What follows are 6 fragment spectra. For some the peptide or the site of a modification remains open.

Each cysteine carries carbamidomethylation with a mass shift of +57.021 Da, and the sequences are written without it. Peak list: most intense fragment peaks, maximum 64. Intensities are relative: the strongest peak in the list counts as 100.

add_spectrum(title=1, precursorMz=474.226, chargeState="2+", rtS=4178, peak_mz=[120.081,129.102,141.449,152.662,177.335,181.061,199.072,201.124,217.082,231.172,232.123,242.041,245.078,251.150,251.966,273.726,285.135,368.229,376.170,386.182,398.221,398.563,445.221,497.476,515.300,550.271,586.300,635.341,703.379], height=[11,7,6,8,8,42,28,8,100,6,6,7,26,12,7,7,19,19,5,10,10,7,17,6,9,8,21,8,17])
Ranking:
  DESTFHLV | 90%
Intensity explained: 54%
Labelled peaks:
120.081,imm. F
217.082,a2
231.172,y2
245.078,b2
251.150,int(HL)
285.135,int(FH)
368.229,y3
386.182,int(TFH)
398.221,int(FHL)
515.300,y4
703.379,y6

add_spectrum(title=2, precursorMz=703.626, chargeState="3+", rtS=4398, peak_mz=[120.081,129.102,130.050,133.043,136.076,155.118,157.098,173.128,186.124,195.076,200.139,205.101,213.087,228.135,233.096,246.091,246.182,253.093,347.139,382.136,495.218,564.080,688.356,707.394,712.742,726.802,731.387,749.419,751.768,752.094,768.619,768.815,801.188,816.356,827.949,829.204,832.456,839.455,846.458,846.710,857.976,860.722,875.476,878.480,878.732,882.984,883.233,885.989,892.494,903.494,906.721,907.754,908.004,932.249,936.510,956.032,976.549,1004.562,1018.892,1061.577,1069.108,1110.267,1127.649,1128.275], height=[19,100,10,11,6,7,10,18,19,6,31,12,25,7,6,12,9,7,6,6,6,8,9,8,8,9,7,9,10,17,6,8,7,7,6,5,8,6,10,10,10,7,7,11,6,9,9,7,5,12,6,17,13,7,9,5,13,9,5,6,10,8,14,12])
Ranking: unknown

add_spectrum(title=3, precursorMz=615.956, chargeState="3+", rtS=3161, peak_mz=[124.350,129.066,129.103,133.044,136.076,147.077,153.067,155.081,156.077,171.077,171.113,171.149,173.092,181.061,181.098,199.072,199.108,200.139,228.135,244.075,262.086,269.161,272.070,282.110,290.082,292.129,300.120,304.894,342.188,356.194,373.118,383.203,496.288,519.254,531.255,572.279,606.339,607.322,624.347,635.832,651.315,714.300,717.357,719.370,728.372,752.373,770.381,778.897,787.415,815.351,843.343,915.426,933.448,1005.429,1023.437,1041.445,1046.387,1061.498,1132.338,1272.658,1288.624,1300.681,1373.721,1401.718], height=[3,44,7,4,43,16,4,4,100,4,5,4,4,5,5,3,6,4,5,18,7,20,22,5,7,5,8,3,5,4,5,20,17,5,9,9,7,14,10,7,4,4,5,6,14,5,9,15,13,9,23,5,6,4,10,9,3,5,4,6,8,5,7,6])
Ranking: no peptide assigned

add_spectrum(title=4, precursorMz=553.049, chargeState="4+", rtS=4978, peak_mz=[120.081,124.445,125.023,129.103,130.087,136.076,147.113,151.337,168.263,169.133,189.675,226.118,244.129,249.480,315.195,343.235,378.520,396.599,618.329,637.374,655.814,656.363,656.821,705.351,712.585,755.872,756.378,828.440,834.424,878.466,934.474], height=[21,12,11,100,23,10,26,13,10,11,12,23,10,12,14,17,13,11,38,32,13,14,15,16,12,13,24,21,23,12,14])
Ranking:
  DKLPTEHDWRLFGAVTPVK | 90%
Intensity explained: 51%
Labelled peaks:
120.081,imm. F
129.103,y1-H2O
130.087,y1-NH3
147.113,y1
226.118,b2-H2O
244.129,b2
343.235,y3
618.329,y16 3+
637.374,y11 2+
878.466,y15 2+

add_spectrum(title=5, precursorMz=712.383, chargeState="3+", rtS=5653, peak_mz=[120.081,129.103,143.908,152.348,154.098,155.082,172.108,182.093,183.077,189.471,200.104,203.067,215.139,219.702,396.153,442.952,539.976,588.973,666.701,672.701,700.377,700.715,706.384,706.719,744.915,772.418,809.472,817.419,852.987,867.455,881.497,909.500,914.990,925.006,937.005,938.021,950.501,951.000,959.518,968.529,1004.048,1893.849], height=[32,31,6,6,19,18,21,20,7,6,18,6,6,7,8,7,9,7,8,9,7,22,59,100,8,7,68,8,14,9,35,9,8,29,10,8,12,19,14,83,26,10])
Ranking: no peptide assigned

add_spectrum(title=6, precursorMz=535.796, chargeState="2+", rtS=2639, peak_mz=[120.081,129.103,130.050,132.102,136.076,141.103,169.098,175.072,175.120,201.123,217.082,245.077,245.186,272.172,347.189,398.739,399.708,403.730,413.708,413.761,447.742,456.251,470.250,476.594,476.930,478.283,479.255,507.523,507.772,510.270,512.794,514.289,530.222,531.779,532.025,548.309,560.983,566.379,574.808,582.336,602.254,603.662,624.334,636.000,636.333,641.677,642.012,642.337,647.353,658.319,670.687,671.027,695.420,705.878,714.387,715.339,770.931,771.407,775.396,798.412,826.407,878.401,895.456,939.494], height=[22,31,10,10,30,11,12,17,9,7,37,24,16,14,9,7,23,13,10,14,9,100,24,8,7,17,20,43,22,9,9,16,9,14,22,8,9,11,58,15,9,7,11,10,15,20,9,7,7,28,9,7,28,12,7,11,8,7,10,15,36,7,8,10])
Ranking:
  DEERKPALL | 90%
Intensity explained: 24%
Labelled peaks:
132.102,y1
217.082,a2
245.077,b2
245.186,y2
413.708,b7 2+
413.761,y7 2+
470.250,b8 2+
478.283,y8 2+
530.222,b4
658.319,b5
798.412,a7
826.407,b7
939.494,b8

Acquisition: The sample originates from Trichoplusia ni. Conditions of this sample: strain: High Five cells; material: purified recombinant human UBR4/KCMF1/CALM1 complex with copurified insect proteins; extract: HisTrap affinity and size-exclusion purification. The sample was digested using Asp-N. Spectra were recorded on Orbitrap Exploris 480 using HCD fragmentation.